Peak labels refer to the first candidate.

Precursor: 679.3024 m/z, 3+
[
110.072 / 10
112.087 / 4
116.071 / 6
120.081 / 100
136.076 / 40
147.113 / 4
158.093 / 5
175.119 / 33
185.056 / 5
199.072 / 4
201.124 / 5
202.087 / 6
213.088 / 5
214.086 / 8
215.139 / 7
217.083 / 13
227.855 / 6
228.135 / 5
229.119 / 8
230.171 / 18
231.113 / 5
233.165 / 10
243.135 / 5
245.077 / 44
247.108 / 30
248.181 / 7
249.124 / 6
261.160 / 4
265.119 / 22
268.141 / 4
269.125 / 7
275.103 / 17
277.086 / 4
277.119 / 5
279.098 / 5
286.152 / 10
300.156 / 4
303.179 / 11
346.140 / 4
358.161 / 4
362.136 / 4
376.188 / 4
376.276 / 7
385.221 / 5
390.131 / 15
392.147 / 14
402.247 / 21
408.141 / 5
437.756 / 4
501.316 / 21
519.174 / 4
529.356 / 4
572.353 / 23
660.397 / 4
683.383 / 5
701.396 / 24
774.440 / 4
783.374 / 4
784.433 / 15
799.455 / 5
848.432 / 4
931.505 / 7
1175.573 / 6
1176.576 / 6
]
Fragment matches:
imm(R-NH3)	112.09
imm(F)	120.08
imm(Y)	136.08
y1-NH3	158.09
y1	175.12
int ID-CO	201.12
int DE-CO	217.08
int VQ	228.14
int ID	229.12
int FI-CO	233.17
int DE	245.08
int EF-CO	249.12
int FI	261.16
a2	265.12
b2-H2O	275.10
int M[Oxidation]E	277.09
int EF	277.12
int YD	279.10
y2-NH3	286.15
int EAV	300.16
y2	303.18
int IDE	358.16
int FID	376.19
y3-NH3	385.22
b3-H2O	390.13
int DEF	392.15
y3	402.25
b3	408.14
y4	501.32
b4-H2O	519.17
y5	572.35
y6-H2O	683.38
y6	701.40
y7-CH4SO	784.43
y7	848.43
y8-CH4SO	931.51
y10-CH4SO	1175.57
y10-CH4SO 13C	1176.58
Putative IDs:
1. EYDEFIDEFM[Oxidation]EAVVQR (near certain)
PTMs: oxidation on M10
Mass error: -1.3 ppm
Intensity explained: 75%
Protein: Malic enzyme (Men-b, E1JIZ4)
Location: 258-273
Taxon: Drosophila melanogaster
Measured neutral mass: 2034.885 Da
Order not shown by the fragments: E1-D3, E4-F9

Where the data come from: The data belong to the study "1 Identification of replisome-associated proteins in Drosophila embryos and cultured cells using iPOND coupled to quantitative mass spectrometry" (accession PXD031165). Source species: Drosophila melanogaster. Experimental condition: extract: iPOND streptavidin pull-down of EdU-labelled nascent chromatin; multiplexed conditions: EdU pulse and thymidine chase replicates. Enzyme: trypsin. Precursor fragmentation: HCD.